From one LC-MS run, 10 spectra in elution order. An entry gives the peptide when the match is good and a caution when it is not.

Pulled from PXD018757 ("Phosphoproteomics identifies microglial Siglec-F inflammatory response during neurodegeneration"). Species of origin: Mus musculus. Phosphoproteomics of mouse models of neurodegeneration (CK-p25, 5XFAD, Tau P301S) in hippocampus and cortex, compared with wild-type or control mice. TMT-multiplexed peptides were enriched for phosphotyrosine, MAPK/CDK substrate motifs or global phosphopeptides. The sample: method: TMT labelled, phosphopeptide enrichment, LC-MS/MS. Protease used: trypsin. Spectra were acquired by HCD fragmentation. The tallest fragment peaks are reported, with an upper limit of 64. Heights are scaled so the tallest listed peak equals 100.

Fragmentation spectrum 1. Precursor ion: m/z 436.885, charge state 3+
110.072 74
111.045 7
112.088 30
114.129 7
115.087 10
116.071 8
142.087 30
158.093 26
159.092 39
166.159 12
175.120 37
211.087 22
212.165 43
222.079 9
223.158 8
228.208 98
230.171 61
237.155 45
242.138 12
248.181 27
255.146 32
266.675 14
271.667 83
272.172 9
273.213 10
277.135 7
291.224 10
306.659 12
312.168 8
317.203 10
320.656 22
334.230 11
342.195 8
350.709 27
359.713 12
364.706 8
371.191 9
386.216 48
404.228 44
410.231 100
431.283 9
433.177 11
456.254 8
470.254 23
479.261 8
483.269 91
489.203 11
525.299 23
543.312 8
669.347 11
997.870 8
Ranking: {"[+229.1629]-SRS[+79.9663]WPGGPR": "secure"}
Modified residues: a TMT 6/10/11-plex tag on the N-terminus and phosphorylation on S3; Formula: C51[13C]4H87N17[15N]O17P; Calculated monoisotopic mass: 1307.6339 Da; Explained intensity: 49%; Measured neutral mass: 1307.633 Da
Annotated peaks:
* 112.09 = immonium R-17
* 158.09 = y1-17
* 159.09 = immonium W
* 175.12 = y1
* 230.17 = intact tag
* 237.16 = b2(2+)
* 242.14 = y5(2+)
* 255.15 = y2-17
* 271.67 = b3-98(2+)
* 272.17 = y2
* 312.17 = y3-17
* 317.20 = b1
* 320.66 = b3(2+)
* 364.71 = b4-98(2+)
* 386.22 = y4
* 404.23 = precursor-98(3+)
* 470.25 = b7-98(2+)
* 483.27 = y5
* 669.35 = y6

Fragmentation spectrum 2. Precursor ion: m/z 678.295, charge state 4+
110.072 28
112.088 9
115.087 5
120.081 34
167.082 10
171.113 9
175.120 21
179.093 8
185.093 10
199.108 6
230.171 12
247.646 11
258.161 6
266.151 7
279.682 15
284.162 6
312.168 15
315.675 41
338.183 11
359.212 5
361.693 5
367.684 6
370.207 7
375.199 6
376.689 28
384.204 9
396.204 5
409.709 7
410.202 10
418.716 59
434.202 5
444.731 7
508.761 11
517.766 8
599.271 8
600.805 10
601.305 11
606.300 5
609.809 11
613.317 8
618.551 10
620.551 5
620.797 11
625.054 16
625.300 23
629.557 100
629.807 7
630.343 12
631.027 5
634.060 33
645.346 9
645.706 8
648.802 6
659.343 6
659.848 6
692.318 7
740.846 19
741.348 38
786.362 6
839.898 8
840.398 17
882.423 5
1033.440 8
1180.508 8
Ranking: {"[+229.1629]-ERDHS[+79.9663]PTPSVFNS[+79.9663]DEERYR": "secure"}
Modified residues: a TMT 6/10/11-plex tag on the N-terminus, phosphorylation on S5 and phosphorylation on S13; Formula: C105[13C]4H167N32[15N]O44P2; Calculated monoisotopic mass: 2709.1424 Da; Explained intensity: 53%; Measured neutral mass: 2709.151 Da
Annotated peaks:
* 110.07 = immonium H
* 112.09 = immonium R-17
* 120.08 = immonium F
* 167.08 = PS-18 internal
* 171.11 = PT-28 internal
* 175.12 = y1
* 185.09 = PS internal
* 199.11 = PT internal
* 230.17 = intact tag
* 247.65 = y3(2+)
* 258.16 = b2(2+)
* 266.15 = PSV-18 internal
* 284.16 = PSV internal
* 312.17 = y4(2+)
* 315.68 = b3(2+)
* 338.18 = y2
* 359.21 = b1
* 367.68 = y5-18(2+)
* 375.20 = b4-18(2+)
* 376.69 = y5(2+)
* 384.20 = b4(2+)
* 418.72 = b5-98(2+)
* 434.20 = y6(2+)
* 517.77 = b7-98(2+)
* 599.27 = y9-98(2+)
* 606.30 = y4-17
* 609.81 = b9-98(2+)
* 613.32 = b3-17
* 630.34 = b3
* 648.80 = y10-98(2+)
* 659.34 = b10-98(2+)
* 659.85 = b10-98(2+) iso1
* 692.32 = y11-98(2+)
* 740.85 = y12-98(2+)
* 839.90 = y14-98(2+)

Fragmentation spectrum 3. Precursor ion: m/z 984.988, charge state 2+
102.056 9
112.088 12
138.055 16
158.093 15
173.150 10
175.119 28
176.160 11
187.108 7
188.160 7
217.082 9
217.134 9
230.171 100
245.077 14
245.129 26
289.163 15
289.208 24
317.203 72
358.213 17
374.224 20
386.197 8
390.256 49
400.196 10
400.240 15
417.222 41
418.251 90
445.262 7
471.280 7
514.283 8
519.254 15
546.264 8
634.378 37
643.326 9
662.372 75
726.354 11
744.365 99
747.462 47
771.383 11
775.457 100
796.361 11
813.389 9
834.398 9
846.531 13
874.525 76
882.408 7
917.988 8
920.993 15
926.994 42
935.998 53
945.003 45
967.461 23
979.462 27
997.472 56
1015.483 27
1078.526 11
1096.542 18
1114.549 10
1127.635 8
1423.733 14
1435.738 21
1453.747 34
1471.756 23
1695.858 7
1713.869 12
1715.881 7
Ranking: {"[+229.1629]-STPFIVPSS[+79.9663]PTEQGGR": "probable", "[+229.1629]-STPFIVPS[+79.9663]SPTEQGGR": "outside chance"}
Modified residues: a TMT 6/10/11-plex tag on the N-terminus and phosphorylation on S9; Formula: C80[13C]4H135N21[15N]O30P; Calculated monoisotopic mass: 1967.9557 Da; Explained intensity: 71%; Measured neutral mass: 1967.961 Da
Annotated peaks for the leading candidate:
* 102.06 = immonium E
* 112.09 = immonium R-17
* 158.09 = y1-17
* 175.12 = y1
* 217.13 = PF-28 internal
* 230.17 = intact tag
* 245.13 = PF internal
* 289.16 = y3
* 289.21 = a1
* 317.20 = b1
* 358.21 = PFI internal
* 390.26 = a2
* 400.20 = y4-17
* 400.24 = b2-18
* 417.22 = y4
* 418.25 = b2
* 546.26 = y5
* 634.38 = a4
* 662.37 = b4
* 726.35 = y7-18
* 744.37 = y7
* 747.46 = a5
* 775.46 = b5
* 813.39 = y8-98
* 846.53 = a6
* 874.53 = b6
* 936.00 = precursor-98(2+)
* 997.47 = y10-98
* 1096.54 = y11-98
* 1127.64 = b9-98
* 1453.75 = y14-98

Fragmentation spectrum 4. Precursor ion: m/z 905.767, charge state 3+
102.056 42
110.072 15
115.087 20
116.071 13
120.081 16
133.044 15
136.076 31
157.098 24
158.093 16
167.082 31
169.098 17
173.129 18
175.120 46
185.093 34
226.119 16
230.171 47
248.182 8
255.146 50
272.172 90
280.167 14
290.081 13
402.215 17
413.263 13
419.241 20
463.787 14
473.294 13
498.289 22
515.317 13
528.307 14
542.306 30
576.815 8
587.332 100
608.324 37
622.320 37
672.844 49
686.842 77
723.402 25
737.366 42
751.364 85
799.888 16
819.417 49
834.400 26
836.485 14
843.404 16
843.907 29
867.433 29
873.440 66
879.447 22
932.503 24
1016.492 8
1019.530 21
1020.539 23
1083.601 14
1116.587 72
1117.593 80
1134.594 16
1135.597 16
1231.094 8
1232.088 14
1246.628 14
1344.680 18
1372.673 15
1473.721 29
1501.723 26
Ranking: {"[+229.1629]-ERPQLTEC[+57.0215]EEPSIYS[+79.9663]PAFPR": "secure"}
Modified residues: a TMT 6/10/11-plex tag on the N-terminus, carbamidomethylation on C8 and phosphorylation on S15; Formula: C113[13C]4H181N29[15N]O40PS; Calculated monoisotopic mass: 2714.2614 Da; Explained intensity: 75%; Measured neutral mass: 2714.279 Da
Annotated peaks:
* 102.06 = immonium E
* 120.08 = immonium F
* 133.04 = immonium C(cam)
* 136.08 = immonium Y
* 157.10 = PS-28 internal
* 158.09 = y1-17
* 167.08 = PS-18 internal
* 169.10 = PA internal
* 175.12 = y1
* 185.09 = PS internal
* 226.12 = PQ internal
* 230.17 = intact tag
* 255.15 = y2-17
* 272.17 = y2
* 290.08 = EC[+57.0215] internal
* 402.22 = y3-17
* 419.24 = y3
* 498.29 = b2-17
* 515.32 = b2
* 542.31 = b7(2+)
* 587.33 = y5
* 622.32 = b8(2+)
* 686.84 = b9(2+)
* 723.40 = b4-17
* 751.36 = b10(2+)
* 799.89 = b11(2+)
* 819.42 = y7-98
* 834.40 = b12-18(2+)
* 836.49 = b5-17
* 843.40 = b12(2+)
* 843.91 = b12(2+) iso1
* 932.50 = y8-98
* 1019.53 = y9-98
* 1020.54 = y9-98 iso1
* 1083.60 = b7
* 1116.59 = y10-98
* 1117.59 = y10-98 iso1
* 1344.68 = a9
* 1372.67 = b9
* 1473.72 = a10
* 1501.72 = b10

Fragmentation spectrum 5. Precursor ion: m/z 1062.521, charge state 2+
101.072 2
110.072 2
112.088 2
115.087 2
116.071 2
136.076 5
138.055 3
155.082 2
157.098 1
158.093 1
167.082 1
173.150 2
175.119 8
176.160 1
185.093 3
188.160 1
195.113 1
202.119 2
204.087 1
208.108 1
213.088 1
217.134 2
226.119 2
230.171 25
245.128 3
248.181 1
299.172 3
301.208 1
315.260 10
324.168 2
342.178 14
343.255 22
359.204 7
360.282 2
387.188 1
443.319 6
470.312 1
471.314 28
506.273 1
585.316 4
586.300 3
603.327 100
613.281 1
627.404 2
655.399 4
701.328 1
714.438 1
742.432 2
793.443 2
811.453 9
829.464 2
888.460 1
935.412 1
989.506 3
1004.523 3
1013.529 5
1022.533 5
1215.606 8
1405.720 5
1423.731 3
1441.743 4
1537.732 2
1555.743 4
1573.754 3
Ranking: {"[+229.1629]-LQPSSS[+79.9663]PETGLDPFPSR": "secure"}
Modified residues: a TMT 6/10/11-plex tag on the N-terminus and phosphorylation on S6; Formula: C87[13C]4H144N22[15N]O33P; Calculated monoisotopic mass: 2123.0139 Da; Explained intensity: 82%; Measured neutral mass: 2123.027 Da
Annotated peaks:
* 101.07 = immonium Q
* 112.09 = immonium R-17
* 157.10 = PS-28 internal
* 158.09 = y1-17
* 167.08 = PS-18 internal
* 175.12 = y1
* 185.09 = PS internal
* 213.09 = DP internal
* 226.12 = QP internal
* 230.17 = intact tag
* 245.13 = y2-17
* 315.26 = a1
* 342.18 = y3-17
* 343.26 = b1
* 359.20 = y3
* 387.19 = TGLD internal
* 443.32 = a2
* 471.31 = b2
* 506.27 = y4
* 585.32 = y5-18
* 586.30 = y5-17
* 603.33 = y5
* 613.28 = PETGLD internal
* 627.40 = a4
* 655.40 = b4
* 701.33 = y6-17
* 714.44 = a5
* 742.43 = b5
* 811.45 = b6-98
* 888.46 = y8
* 989.51 = y9
* 1013.53 = precursor-98(2+)
* 1215.61 = y11
* 1423.73 = b12-98
* 1555.74 = y15-98

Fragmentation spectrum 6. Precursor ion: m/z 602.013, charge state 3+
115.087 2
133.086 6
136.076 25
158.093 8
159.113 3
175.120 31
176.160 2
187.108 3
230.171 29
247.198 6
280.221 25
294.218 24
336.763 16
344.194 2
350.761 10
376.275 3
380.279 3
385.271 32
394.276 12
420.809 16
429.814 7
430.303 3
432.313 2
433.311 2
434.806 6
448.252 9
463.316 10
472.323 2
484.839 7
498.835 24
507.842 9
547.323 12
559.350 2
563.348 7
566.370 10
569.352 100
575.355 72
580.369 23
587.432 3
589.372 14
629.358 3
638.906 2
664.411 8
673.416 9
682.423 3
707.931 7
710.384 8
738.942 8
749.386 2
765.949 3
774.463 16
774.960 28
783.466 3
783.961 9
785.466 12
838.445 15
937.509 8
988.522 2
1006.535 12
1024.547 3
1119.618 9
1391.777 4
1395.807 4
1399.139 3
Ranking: {"[+229.1629]-K[+229.1629]LS[+79.9663]VGAYVSSVR": "secure"}
Modified residues: a TMT 6/10/11-plex tag on the N-terminus, a TMT 6/10/11-plex tag on K1 and phosphorylation on S3; Formula: C72[13C]8H137N18[15N]2O24P; Calculated monoisotopic mass: 1803.0061 Da; Explained intensity: 55%; Measured neutral mass: 1803.017 Da
Annotated peaks:
* 136.08 = immonium Y
* 158.09 = y1-17
* 159.11 = VS-28 internal
* 175.12 = y1
* 187.11 = VS internal
* 230.17 = intact tag
* 294.22 = b1(2+)
* 344.19 = y3-17
* 350.76 = b2(2+)
* 385.27 = b3-98(2+)
* 434.81 = b4-98(2+)
* 448.25 = y4
* 463.32 = b5-98(2+)
* 498.84 = b6-98(2+)
* 547.32 = y5
* 569.35 = precursor-98(3+)
* 580.37 = b7-98(2+)
* 587.43 = b1
* 629.36 = b7(2+)
* 673.42 = b9-98(2+)
* 710.38 = y6
* 838.45 = y8
* 937.51 = y9
* 1006.54 = y10-98
* 1119.62 = y11-98

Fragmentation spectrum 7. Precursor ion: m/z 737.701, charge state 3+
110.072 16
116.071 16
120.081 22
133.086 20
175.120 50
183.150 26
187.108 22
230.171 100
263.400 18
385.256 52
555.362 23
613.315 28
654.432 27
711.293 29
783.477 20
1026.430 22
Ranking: {"[+229.1629]-S[+79.9663]AQDLSDVSTDEVGIPLR": "probable"}
Modified residues: a TMT 6/10/11-plex tag on the N-terminus and phosphorylation on S1; Formula: C87[13C]4H153N23[15N]O37P; Calculated monoisotopic mass: 2210.0671 Da; Explained intensity: 76%; Measured neutral mass: 2210.081 Da
Annotated peaks:
* 175.12 = y1
* 187.11 = VS internal
* 230.17 = intact tag
* 385.26 = y3
* 555.36 = y5
* 613.32 = b4-98
* 654.43 = y6
* 711.29 = b4
* 783.48 = y7
* 1026.43 = b7

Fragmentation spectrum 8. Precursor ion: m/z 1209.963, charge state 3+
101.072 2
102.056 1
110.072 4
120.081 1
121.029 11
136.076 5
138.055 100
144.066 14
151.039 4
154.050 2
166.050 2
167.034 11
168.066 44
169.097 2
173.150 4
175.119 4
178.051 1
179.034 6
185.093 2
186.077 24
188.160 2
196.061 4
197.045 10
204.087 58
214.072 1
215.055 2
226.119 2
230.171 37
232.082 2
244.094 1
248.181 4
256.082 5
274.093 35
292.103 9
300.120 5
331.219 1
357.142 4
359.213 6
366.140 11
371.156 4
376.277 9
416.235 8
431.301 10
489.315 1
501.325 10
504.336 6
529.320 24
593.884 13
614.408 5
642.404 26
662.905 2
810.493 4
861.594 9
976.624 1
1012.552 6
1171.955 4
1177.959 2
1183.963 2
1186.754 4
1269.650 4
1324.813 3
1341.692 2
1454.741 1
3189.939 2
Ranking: {"[+229.1629]-EGLLPASDQEAGGPSDIFSSSS[+79.9663]PLDK[+229.1629]GAK[+229.1629]": "outside chance", "[+229.1629]-EGLLPASDQEAGGPS[+79.9663]DIFSSSSPLDK[+229.1629]GAK[+229.1629]": "outside chance", "[+229.1629]-EGLLPASDQEAGGPSDIFS[+79.9663]SSSPLDK[+229.1629]GAK[+229.1629]": "outside chance", "[+229.1629]-EGLLPASDQEAGGPSDIFSS[+79.9663]SSPLDK[+229.1629]GAK[+229.1629]": "outside chance"}
Measured neutral mass: 3626.867 Da
Annotated peaks for the leading candidate:
* 101.07 = immonium Q
* 102.06 = immonium E
* 120.08 = immonium F
* 230.17 = intact tag
* 300.12 = PSD internal
* 331.22 = a1
* 357.14 = GPSD internal
* 359.21 = b1
* 371.16 = PASD internal
* 376.28 = y1
* 416.24 = b2
* 431.30 = y4(2+)
* 501.33 = a3
* 504.34 = y3
* 529.32 = b3
* 593.88 = y7(2+)
* 614.41 = a4
* 642.40 = b4
* 810.49 = b6
* 861.59 = y4
* 976.62 = y5
* 1012.55 = b8
* 1186.75 = y7
* 1269.65 = b10
* 1454.74 = b13

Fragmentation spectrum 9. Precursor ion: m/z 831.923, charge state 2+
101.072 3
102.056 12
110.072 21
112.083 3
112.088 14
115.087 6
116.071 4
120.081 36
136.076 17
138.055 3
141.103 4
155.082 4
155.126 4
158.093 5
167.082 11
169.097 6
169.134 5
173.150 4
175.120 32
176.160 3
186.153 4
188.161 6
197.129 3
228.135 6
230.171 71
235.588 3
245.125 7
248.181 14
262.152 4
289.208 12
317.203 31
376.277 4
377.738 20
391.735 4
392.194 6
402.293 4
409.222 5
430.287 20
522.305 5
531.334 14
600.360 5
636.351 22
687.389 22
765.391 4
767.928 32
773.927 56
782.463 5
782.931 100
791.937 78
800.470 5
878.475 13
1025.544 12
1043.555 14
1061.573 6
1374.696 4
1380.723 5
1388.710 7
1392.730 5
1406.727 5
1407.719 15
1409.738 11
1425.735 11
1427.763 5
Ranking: {"[+229.1629]-SLTSS[+79.9663]LENIFSR": "uncertain", "[+229.1629]-SLTS[+79.9663]SLENIFSR": "uncertain"}
Measured neutral mass: 1661.831 Da
Annotated peaks for the leading candidate:
* 102.06 = immonium E
* 112.09 = immonium R-17
* 120.08 = immonium F
* 158.09 = y1-17
* 175.12 = y1
* 228.14 = NI internal
* 230.17 = intact tag
* 245.13 = y2-17
* 262.15 = y2
* 289.21 = a1
* 317.20 = b1
* 392.19 = y3-17
* 402.29 = a2
* 409.22 = y3
* 430.29 = b2
* 522.31 = y4
* 531.33 = b3
* 600.36 = b4-18
* 636.35 = y5
* 687.39 = b5-98
* 765.39 = y6
* 782.93 = precursor-98(2+)
* 800.47 = b6-98
* 878.48 = y7
* 1043.56 = b8-98

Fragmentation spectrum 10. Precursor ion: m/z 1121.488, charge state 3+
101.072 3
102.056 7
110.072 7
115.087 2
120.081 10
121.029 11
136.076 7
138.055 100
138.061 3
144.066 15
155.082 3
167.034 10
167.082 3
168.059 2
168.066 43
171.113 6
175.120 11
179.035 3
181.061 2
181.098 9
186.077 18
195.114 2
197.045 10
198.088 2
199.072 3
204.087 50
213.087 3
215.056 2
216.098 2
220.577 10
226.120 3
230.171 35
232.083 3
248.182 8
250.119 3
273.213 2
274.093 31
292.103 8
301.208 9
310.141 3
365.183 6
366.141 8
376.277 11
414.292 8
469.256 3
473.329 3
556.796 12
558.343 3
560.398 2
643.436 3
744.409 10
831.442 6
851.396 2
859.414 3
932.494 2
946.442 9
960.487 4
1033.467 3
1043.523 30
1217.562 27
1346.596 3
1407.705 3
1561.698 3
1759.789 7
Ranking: {"[+229.1629]-AIGSGESET[+79.9663]PPST[+79.9663]PTSQEPSSSGGFEFFR": "favoured", "[+229.1629]-AIGSGESET[+79.9663]PPS[+79.9663]TPTSQEPSSSGGFEFFR": "outside chance"}
Measured neutral mass: 3361.442 Da
Annotated peaks for the leading candidate:
* 101.07 = immonium Q
* 102.06 = immonium E
* 120.08 = immonium F
* 175.12 = y1
* 230.17 = intact tag
* 273.21 = a1
* 301.21 = b1
* 414.29 = b2
* 469.26 = y3
* 558.34 = b4
* 744.41 = b6
* 831.44 = b7
* 859.41 = y7
* 932.49 = a8
* 946.44 = y8
* 960.49 = b8
* 1033.47 = y9
* 1043.52 = b9-98
* 1217.56 = y11
* 1346.60 = y12
* 1561.70 = y14
* 1759.79 = y16